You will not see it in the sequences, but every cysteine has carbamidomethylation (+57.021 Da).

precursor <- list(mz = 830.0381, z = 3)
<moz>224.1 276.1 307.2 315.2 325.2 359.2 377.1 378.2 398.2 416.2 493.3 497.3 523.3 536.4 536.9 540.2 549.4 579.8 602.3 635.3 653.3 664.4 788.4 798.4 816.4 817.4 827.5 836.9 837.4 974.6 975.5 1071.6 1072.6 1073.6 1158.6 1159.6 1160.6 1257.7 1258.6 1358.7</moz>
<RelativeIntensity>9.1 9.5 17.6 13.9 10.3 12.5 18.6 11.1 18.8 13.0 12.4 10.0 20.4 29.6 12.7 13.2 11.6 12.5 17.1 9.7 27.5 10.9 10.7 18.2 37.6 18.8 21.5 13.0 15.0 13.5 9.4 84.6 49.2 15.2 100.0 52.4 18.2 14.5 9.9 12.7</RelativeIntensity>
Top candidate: CDTYLYPGCTVSPFYDSLMAK (99%)
Chemical formula: C111H162N24O35S3
Mass error: +5.1 ppm
Species: Nitrosopumilus maritimus
Stretches of unproven order: C1-D2, P7-C9, S17-K21
Peak assignments:
- 276.1: b2
- 359.2: b3-H2O
- 377.1: b3
- 536.4: y9 2+
- 540.2: b4
- 549.4: y5
- 579.8: y10 2+
- 635.3: b5-H2O
- 653.3: b5
- 664.4: y6
- 788.4: y14 2+ or a6
- 798.4: b6-H2O
- 816.4: b6
- 817.4: b6 iso1
- 827.5: y7
- 836.9: y15 2+
- 974.6: y8
- 975.5: y8 iso1
- 1071.6: y9
- 1072.6: y9 iso1
- 1158.6: y10
- 1159.6: y10 iso1
- 1257.7: y11
- 1258.6: y11 iso1
- 1358.7: y12

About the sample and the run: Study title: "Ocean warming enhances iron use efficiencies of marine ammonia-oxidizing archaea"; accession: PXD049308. Organism(s): Nitrosopumilus maritimus SCM1. Mid-exponential cells; proteins extracted by modified bead-beating method, trypsin digested; LC-MS/MS on Dionex nanoLC coupled to Thermo Orbitrap Fusion. The proteins were cleaved with trypsin. MS/MS acquired on Orbitrap Fusion. Expect fragment mass errors of up to 0.5 m/z.